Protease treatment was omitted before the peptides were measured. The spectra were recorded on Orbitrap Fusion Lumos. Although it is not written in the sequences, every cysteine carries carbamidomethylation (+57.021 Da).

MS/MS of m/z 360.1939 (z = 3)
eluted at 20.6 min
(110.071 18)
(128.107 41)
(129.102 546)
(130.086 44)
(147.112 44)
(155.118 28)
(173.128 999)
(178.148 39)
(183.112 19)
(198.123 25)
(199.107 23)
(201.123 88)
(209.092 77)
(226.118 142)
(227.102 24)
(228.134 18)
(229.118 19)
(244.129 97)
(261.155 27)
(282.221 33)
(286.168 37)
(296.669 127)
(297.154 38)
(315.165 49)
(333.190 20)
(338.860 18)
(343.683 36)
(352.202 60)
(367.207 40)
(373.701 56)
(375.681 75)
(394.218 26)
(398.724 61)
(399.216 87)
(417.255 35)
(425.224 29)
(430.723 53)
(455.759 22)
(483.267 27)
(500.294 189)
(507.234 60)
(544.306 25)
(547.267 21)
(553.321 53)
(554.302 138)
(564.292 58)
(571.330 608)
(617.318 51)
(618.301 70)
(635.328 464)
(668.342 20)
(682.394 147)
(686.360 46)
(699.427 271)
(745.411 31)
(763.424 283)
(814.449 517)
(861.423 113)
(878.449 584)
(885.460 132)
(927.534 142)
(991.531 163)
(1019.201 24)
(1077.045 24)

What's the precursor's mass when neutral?
By the relation M = (m/z − 1.00728) × 3, M is 1077.560 Da.

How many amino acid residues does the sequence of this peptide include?
Its length is 9 residues.

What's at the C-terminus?
Residue: lysine (K).

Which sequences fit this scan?
SLDKAM[Oxidation]RNK
ID confidence: secure, 99%

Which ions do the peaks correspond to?
147.112  y1
261.155  y2
417.255  y3
564.292  y4
635.328  y5
763.424  y6
878.449  y7
991.531  y8
201.123  b2
129.102  y1-H2O
130.086  y1-NH3
244.129  y2-NH3
500.294  y4-CH4SO
547.267  y4-NH3
571.330  y5-CH4SO
618.301  y5-NH3
699.427  y6-CH4SO
373.701  y6-NH3^2+
814.449  y7-CH4SO
861.423  y7-NH3
430.723  y7-H2O^2+
927.534  y8-CH4SO
183.112  b2-H2O
173.128  a2
338.860  p-CH4SO^3+
229.118  internal LD
315.165  internal DKA